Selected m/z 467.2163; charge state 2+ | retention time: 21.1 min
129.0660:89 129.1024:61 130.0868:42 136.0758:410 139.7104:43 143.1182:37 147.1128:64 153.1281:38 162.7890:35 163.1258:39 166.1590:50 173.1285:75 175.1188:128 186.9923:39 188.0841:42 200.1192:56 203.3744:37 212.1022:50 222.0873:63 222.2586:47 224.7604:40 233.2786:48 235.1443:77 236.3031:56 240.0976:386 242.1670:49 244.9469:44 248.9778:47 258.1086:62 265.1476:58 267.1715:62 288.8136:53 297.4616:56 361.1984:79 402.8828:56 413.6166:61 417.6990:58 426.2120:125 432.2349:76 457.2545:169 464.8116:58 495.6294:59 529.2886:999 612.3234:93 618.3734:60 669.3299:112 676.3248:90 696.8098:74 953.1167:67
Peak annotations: 175.1188: y1; 361.1984: y2; 432.2349: y3; 529.2886: y4; 265.1476: y4^2; 676.3248: y5; 258.1086: b2; 612.3234: y5-CH4SO; 240.0976: b2-H2O
Best candidate: EQM[Oxidation]PAWR
Match confidence: firm, 99%
Theoretical neutral mass: 932.4174 Da
Explained intensity: 42%
From protein: 4-hydroxy-3-methylbut-2-en-1-yl diphosphate synthase (flavodoxin) (ispG, A0A2K8UFX0)
Position in protein: 330-336
Taxon: Candidatus Thiodictyon
Precursor neutral mass: 932.418 Da
Order not fixed by the main ion series: E1-Q2

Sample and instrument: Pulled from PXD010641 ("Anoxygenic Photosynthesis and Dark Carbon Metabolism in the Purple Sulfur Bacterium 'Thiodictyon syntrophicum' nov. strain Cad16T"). Sample: Candidatus Thiodictyon syntrophicum str. Cad16. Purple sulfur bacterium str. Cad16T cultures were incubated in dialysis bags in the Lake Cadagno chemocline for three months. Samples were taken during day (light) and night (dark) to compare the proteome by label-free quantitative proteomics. Experimental condition: strain: Cad16T; genome: GCA_002813775.1; material: cells from in situ dialysis bag culture; medium: autotrophic Pfennig's medium II; setting: Lake Cadagno chemocline, in situ. Digestion: trypsin. Instrument: Q Exactive; fragmentation: HCD.